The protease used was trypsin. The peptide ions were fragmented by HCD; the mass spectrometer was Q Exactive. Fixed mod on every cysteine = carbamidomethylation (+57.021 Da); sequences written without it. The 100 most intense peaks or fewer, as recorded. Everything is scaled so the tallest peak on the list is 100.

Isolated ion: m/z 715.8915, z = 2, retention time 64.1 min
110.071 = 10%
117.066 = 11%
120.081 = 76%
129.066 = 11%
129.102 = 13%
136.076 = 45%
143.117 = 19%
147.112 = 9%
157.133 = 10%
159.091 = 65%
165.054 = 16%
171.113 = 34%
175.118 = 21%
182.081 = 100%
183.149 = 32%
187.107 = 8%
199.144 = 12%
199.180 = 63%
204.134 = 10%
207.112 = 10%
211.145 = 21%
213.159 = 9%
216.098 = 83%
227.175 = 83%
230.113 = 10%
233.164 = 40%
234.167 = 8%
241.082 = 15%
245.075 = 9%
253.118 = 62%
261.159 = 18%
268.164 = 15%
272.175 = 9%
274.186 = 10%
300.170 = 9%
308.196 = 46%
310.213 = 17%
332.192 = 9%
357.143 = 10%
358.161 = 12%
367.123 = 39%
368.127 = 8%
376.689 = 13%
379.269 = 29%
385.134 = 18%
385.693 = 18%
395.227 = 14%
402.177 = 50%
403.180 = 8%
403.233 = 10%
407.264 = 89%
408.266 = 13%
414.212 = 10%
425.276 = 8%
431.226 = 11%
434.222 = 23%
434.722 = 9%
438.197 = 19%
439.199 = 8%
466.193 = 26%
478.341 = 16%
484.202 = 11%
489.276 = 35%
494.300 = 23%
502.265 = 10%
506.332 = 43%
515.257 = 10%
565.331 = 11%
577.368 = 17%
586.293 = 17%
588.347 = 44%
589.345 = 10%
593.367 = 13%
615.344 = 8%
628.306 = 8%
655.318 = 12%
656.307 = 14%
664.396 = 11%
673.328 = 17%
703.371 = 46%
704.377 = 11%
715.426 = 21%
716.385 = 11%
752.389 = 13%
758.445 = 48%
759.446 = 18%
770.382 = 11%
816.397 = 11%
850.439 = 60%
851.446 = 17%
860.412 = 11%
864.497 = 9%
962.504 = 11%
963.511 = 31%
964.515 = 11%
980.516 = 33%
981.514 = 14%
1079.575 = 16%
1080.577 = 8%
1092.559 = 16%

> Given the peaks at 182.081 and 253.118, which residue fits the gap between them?
The distance between the peaks is 71.037, which fits the residue mass of alanine (A), 71.037.

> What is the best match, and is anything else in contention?
1) TNWLASPPLVVAY (0.99)

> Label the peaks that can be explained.
- Y immonium, 136.08
- W immonium, 159.09
- y1, 182.08
- b2, 216.10
- y2, 253.12
- internal-PPL, 308.20
- internal-PLV, 310.21
- internal-SPPL, 395.23
- b3, 402.18
- b3 M+1, 403.18
- internal-PPLV, 407.26
- internal-PPLV M+1, 408.27
- internal-NWL, 414.21
- internal-PPLVV, 506.33
- b4, 515.26
- internal-PPLVVA, 577.37
- b5, 586.29
- b6-H2O, 655.32
- b6-NH3, 656.31
- b6, 673.33
- y7, 758.45
- y7 M+1, 759.45
- b7, 770.38
- b9-H2O, 962.50
- b9, 980.52
- b9 M+1, 981.51

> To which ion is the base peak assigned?
m/z 182.081 is due to y1, that is, the last residue (Y), charge 1+.

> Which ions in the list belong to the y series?
y1, y2 and y7.

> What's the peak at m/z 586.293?
Ion: b5. m/z: 586.293. Corresponds to the first 5 residues (TNWLA), charge 1+.